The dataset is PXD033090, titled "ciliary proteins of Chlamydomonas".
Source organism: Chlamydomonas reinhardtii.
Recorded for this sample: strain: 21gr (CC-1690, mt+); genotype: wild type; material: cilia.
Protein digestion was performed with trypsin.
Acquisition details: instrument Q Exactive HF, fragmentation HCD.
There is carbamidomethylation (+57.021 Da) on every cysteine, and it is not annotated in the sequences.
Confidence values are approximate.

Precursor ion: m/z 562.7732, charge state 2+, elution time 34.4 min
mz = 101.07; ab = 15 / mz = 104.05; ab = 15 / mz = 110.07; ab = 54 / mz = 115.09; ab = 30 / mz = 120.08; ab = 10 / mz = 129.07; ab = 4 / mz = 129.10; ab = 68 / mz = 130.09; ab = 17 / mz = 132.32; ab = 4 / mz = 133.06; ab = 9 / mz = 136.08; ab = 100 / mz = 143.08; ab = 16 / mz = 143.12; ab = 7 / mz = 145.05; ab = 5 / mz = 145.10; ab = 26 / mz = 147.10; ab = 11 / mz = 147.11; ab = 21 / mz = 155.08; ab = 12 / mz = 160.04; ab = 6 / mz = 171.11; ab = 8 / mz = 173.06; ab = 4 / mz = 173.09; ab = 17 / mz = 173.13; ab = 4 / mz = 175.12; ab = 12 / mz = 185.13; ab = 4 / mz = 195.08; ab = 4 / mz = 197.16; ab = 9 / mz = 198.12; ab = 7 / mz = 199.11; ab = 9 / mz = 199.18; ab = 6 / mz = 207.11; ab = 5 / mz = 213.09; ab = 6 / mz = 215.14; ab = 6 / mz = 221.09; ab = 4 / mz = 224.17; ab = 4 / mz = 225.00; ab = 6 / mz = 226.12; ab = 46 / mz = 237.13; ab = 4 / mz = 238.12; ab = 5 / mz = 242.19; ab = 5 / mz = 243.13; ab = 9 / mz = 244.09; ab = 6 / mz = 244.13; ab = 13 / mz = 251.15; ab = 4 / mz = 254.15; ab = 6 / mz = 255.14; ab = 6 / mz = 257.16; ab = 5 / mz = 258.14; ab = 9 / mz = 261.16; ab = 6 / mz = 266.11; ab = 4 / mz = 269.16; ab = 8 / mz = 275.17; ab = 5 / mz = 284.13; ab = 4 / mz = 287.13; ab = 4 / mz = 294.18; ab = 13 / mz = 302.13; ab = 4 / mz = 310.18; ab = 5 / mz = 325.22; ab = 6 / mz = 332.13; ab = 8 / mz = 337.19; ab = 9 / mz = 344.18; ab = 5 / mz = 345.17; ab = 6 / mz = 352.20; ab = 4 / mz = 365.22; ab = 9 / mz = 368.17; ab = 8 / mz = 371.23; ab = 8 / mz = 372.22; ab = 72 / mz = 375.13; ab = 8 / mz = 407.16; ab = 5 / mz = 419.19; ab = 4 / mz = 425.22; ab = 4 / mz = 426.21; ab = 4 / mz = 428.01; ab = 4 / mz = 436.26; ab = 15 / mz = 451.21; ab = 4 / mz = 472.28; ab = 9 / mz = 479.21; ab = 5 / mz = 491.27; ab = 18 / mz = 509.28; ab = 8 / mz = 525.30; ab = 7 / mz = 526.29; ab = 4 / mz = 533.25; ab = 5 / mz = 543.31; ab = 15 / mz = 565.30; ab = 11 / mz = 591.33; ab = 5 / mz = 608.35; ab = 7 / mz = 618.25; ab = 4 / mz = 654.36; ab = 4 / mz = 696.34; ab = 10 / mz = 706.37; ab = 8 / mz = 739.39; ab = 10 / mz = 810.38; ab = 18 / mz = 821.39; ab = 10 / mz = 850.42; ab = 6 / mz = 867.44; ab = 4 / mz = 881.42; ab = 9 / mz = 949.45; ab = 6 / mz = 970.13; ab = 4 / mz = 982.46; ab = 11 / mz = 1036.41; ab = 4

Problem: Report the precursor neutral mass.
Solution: 1123.532 Da. Working: subtract the proton mass 1.00728 from the m/z, then multiply by 2.

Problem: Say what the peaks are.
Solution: imm M 104.05 | a2 115.09 | imm F 120.08 | y1-H2O 129.10 | y1-NH3 130.09 | b2 143.08 | y1 147.11 | b3-H2O 226.12 | b3 244.13 | int. TAN 287.13 | y2 294.18 | int. MEA 332.13 | y3 365.22 | int. NME 375.13 | int. EAAF 419.19 | y4 436.26 | y5 565.30 | y6 696.34 | y7 810.38 | y8 881.42 | y9 982.46

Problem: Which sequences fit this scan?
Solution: AATANMEAAFK, 0.99
Further peaks fit a co-eluting peptide: KLETAYDQMVHPQK (3+, m/z 563.29): b2 242.19 | y2 275.17 | b3 371.23 | y3 372.22 | y4 509.28 | b5 543.31 | y5 608.35 | b6 706.37 | y6 739.39 | y7 867.44